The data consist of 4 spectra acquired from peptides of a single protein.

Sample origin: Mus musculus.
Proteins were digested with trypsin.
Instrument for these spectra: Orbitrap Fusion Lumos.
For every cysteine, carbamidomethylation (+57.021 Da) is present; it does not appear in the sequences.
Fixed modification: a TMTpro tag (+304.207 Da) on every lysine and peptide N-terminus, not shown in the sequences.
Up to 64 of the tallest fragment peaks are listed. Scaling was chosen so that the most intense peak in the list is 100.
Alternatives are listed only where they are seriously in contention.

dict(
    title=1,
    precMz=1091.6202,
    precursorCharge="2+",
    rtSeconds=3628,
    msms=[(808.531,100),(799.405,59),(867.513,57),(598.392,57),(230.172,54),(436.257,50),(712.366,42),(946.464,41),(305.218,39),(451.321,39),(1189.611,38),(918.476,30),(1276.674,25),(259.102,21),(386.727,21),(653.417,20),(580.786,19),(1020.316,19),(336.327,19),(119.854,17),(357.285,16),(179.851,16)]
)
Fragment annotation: y1 = 451.321 | y2 = 598.392 | y4 = 808.531 | b1 = 436.257 | b3 = 712.366 | b4 = 799.405 | b5 = 946.464 | a5 = 918.476 | intact tag = 305.218
Top candidate: MFESFIESVPLFK 90%

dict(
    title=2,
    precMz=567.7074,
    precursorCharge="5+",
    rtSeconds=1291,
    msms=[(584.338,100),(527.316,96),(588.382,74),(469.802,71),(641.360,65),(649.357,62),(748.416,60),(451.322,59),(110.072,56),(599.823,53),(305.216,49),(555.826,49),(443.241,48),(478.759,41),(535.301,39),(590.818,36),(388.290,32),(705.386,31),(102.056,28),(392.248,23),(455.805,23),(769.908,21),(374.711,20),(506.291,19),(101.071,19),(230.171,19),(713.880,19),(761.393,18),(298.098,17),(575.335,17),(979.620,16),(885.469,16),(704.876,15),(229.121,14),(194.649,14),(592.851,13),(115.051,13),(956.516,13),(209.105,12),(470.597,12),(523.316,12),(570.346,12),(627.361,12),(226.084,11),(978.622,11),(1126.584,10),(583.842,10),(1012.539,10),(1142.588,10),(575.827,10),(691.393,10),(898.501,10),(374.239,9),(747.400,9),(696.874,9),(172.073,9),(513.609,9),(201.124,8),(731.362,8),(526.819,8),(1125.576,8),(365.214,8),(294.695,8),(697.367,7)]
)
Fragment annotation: y1 = 451.322 | y2 = 588.382 | y2^2 = 294.695 | y3 = 748.416 | y3^2 = 374.711 | y4 = 885.469 | y4^2 = 443.241 | y5 = 956.516 | y5^2 = 478.759 | y6^2 = 535.301 | y7^2 = 599.823 | y8^2 = 649.357 | y9^2 = 713.880 | b1 = 392.248 | b2 = 506.291 | b3^2 = 469.802 | b4^2 = 526.819 | b6^2 = 583.842 | y7-H2O^2 = 590.818 | y9-H2O^2 = 704.876 | b6-NH3^2 = 575.335 | internal GG = 115.051 | internal NG = 172.073 | internal EV-CO = 201.124 | internal AH = 209.105 | internal EV = 229.121 | internal HC = 298.098 | imm Q = 101.071 | imm E = 102.056 | imm H = 110.072 | intact tag = 305.216
Top candidate: SNKNGGNQEVEIAHCHK 90%

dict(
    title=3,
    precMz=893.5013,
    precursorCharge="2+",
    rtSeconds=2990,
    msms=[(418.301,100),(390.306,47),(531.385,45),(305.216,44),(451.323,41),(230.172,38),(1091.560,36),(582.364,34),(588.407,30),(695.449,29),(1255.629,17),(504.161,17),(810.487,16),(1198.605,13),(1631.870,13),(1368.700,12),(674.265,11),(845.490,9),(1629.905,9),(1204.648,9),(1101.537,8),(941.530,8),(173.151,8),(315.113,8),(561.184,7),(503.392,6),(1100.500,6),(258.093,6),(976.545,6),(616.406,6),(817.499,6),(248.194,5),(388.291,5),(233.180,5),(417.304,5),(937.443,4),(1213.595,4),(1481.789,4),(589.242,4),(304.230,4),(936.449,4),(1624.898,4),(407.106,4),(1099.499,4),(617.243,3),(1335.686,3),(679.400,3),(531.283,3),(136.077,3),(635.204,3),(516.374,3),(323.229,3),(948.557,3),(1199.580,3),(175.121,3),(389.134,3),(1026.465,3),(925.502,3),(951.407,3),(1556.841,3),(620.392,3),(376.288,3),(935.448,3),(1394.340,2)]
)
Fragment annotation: y1 = 451.323 | y2 = 582.364 | y3 = 695.449 | y6 = 1101.537 | y7 = 1198.605 | y8 = 1255.629 | y9 = 1368.700 | b1 = 418.301 | b2 = 531.385 | b3 = 588.407 | b5 = 845.490 | b6 = 976.545 | b7 = 1091.560 | b8 = 1204.648 | b9 = 1335.686 | a1 = 390.306 | a2 = 503.392 | a5 = 817.499 | internal PC = 258.093 | internal GPC = 315.113 | internal PCM = 389.134 | internal CMD = 407.106 | internal PCMD = 504.161 | internal PCMDI = 617.243 | intact tag = 305.216
Top candidate: LLGPCMDIMK 99%

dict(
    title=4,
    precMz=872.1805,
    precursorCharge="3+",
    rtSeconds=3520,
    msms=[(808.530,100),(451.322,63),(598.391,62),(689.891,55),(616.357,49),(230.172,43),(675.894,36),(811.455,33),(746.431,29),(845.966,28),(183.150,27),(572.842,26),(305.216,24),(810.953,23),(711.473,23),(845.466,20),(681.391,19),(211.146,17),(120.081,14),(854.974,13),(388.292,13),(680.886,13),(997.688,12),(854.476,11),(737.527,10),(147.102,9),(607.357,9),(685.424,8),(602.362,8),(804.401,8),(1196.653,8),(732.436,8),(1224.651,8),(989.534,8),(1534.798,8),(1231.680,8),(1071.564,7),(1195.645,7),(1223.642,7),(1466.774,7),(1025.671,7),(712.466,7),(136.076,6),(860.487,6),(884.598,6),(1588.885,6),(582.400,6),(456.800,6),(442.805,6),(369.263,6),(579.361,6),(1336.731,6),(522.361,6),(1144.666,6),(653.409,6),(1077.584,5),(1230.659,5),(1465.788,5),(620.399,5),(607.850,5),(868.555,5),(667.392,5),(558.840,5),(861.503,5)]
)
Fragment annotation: y1 = 451.322 | y2 = 598.391 | y3 = 711.473 | y4 = 808.530 | b1 = 737.527 | b1^2 = 369.263 | b2 = 868.555 | b4 = 1144.666 | b4^2 = 572.842 | b5^2 = 616.357 | b6^2 = 689.891 | b7^2 = 746.431 | b8^2 = 810.953 | b9^2 = 854.476 | b5-H2O^2 = 607.357 | b5-NH3^2 = 607.850 | b6-H2O^2 = 680.886 | b6-NH3^2 = 681.391 | b9-H2O^2 = 845.466 | b9-NH3^2 = 845.966 | internal PL-CO = 183.150 | internal PL = 211.146 | imm F = 120.081 | intact tag = 305.216 | b8^2 iso1 = 811.455 | b9^2 iso1 = 854.974
Top candidate: KMFESFIESVPLFK 99%

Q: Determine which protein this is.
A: cAMP-dependent protein kinase type II-alpha regulatory subunit (Prkar2a, P12367).

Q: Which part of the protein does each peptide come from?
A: KMFESFIESVPLFK (247-260), MFESFIESVPLFK (248-260), SNKNGGNQEVEIAHCHK (313-329), LLGPCMDIMK (367-376).

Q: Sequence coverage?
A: The peptides include 41 of the 401 residues of the protein (10%).